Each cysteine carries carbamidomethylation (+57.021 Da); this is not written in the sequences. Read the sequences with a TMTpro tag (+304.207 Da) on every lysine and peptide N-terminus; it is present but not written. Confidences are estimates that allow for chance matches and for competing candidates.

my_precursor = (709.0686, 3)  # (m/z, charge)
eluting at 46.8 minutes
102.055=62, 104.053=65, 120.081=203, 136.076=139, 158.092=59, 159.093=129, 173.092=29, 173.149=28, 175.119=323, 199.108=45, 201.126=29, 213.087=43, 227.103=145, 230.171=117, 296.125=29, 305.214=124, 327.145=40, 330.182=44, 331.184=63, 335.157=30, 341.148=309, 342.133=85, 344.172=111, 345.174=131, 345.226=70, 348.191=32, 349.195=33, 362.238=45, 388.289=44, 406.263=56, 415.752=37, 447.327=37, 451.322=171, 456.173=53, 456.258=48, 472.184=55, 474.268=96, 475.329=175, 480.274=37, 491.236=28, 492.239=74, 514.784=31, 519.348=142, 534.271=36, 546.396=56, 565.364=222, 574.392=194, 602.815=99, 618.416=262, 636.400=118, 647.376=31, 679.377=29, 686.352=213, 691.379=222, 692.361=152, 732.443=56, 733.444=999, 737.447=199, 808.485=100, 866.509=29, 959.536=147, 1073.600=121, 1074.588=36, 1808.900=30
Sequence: TLVDPENMLATANK
Confidence: 99%
Intensity explained: 45% | Bond coverage: 10 of 13 | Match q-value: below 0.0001 | Source protein: Serine/threonine-protein phosphatase 4 regulatory subunit 3A (Ppp4r3a, Q6P2K6) | Taxon: Mus musculus | Precursor neutral mass: 2124.184 Da
Fragment annotation: [(451.322, "y1"), (565.364, "y2"), (636.400, "y3"), (737.447, "y4"), (808.485, "y5"), (406.263, "b1"), (519.348, "b2"), (618.416, "b3"), (733.444, "b4"), (959.536, "b6"), (341.148, "int(PEN)"), (342.133, "int(DPE)"), (456.173, "int(DPEN)"), (472.184, "int(PENM)"), (102.055, "Imm-E"), (104.053, "Imm-M"), (305.214, "tag ion")]

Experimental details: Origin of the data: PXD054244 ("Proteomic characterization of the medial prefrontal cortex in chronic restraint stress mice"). Species: Mus musculus. Sample conditions: material: medial prefrontal cortex. The peptides come from proteins digested with trypsin. Mass spectrometer: Orbitrap Fusion Lumos.